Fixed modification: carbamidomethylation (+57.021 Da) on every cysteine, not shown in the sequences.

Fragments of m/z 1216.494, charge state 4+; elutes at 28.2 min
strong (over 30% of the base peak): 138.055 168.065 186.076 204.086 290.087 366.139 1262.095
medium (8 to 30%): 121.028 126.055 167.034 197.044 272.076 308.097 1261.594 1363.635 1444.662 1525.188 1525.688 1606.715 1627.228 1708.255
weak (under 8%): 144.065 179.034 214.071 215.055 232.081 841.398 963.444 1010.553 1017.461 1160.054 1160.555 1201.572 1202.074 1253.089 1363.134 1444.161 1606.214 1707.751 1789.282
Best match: not identified

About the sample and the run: The sample material stems from Mus musculus. Sample conditions: material: blood plasma. Digestion of the proteins employed trypsin. For these spectra the fragmentation method was HCD.